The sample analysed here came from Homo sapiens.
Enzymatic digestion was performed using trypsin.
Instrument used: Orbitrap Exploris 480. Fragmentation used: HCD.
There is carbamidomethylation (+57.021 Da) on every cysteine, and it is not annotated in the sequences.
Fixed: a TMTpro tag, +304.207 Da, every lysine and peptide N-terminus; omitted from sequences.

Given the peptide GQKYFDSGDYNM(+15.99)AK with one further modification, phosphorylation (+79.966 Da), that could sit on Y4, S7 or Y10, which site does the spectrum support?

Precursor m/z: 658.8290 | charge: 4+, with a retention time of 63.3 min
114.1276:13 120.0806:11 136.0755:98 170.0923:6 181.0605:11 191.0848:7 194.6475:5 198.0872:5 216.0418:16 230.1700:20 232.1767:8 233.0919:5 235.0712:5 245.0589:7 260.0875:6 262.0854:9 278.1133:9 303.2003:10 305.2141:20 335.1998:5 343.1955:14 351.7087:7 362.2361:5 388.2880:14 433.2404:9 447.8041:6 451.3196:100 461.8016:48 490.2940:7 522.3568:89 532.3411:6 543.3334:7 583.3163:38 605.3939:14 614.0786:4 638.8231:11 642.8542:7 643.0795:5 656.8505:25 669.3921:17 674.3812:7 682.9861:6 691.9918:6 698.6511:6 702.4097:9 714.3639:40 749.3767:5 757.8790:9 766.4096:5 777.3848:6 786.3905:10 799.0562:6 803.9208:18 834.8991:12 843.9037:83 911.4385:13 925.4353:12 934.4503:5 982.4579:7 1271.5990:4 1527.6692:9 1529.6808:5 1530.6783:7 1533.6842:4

It is Y4, and not S7, that fits b4^2 at 583.3163, b5^2 at 656.8505 and b6^2 at 714.3639. The evidence from b4^2 at 583.3163, b6^2 at 714.3639 and b9^2 at 843.9037 fits Y4 and not Y10. The modified residue is Y4: GQKY(+79.97)FDSGDYNM(+15.99)AK.

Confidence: confident, 99%
Annotation: y1 +K = 451.3196; y2 +A = 522.3568; y3 +M(+15.99) = 669.3921; y3^2 = 335.1998; b1 +G = 362.2361; b2 +Q = 490.2940; b3^2 +K = 461.8016; b4^2 +Y(+79.97) = 583.3163; b5^2 +F = 656.8505; b6^2 +D = 714.3639; b7^2 +S = 757.8790; b8^2 +G = 786.3905; b9^2 +D = 843.9037; b10^2 +Y = 925.4353; b11^2 +N = 982.4579; y3-CH4SO = 605.3939; y3-CH4SO^2 = 303.2003; y4-NH3 = 766.4096; b8-H2O^2 = 777.3848; b9-H2O^2 = 834.8991; DSG internal = 260.0875; NM(+15.99) internal = 262.0854; YN internal = 278.1133; F immonium = 120.0806; Y immonium = 136.0755; Y(ph) immonium = 216.0418; whole tag = 305.2141